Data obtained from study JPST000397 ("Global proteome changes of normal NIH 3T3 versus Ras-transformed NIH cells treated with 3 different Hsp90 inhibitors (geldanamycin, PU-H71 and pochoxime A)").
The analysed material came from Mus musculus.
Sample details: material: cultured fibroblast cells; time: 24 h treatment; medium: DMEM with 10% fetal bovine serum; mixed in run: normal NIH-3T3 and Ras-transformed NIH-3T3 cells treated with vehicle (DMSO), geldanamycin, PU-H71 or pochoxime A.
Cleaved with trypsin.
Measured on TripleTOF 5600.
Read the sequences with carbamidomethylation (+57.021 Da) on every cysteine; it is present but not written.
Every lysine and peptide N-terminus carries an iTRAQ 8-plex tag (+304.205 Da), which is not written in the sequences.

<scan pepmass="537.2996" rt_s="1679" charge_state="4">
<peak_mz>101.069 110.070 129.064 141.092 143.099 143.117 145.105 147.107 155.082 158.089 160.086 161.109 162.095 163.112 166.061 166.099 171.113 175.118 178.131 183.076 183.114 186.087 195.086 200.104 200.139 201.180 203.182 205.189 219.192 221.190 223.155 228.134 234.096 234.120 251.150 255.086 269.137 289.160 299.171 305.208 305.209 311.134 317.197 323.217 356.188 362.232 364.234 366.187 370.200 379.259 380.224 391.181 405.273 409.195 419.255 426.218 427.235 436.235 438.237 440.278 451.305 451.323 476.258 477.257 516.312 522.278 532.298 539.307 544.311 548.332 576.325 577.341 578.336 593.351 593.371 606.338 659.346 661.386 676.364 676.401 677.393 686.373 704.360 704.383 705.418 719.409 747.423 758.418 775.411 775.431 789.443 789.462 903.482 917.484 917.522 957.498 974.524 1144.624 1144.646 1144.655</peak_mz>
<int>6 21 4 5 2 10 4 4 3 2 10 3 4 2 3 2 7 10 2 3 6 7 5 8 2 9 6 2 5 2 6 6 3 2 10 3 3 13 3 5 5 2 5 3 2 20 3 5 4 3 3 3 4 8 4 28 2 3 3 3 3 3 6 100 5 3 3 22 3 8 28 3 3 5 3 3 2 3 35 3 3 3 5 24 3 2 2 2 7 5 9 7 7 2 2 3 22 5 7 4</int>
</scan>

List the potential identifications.
GDVQAQVGLGQLHLHGGR, 0.99

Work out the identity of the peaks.
imm(Q)	101.069
imm(H)	110.070
internal GL-CO	143.117
y1-NH3	158.089
internal GL	171.113
y1	175.118
internal GQ	186.087
internal HG	195.086
internal QA	200.104
internal VQ-CO	200.139
internal LH-CO	223.155
internal VQ	228.134
internal LH	251.150
y3	289.160
internal VQA	299.171
tag ion	305.209
b1	362.232
internal LHL	364.234
y4-NH3	409.195
y4	426.218
b2	477.257
y5-NH3	522.278
y5	539.307
y10++	544.311
a3	548.332
b3	576.325
y6-NH3	659.346
y6	676.364
y13++	686.373
b4	704.383
a5	747.423
b5	775.431
y7	789.443
b6	903.482
y8	917.484
y9-NH3	957.498
y9	974.524
y11	1144.624

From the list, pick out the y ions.
y1, y3, y4, y5, y6, y7, y8, y9, y10, y11 and y13.

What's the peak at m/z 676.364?
Ion y6 is the peak at m/z 676.364: the last 6 residues (HLHGGR), charge 1+.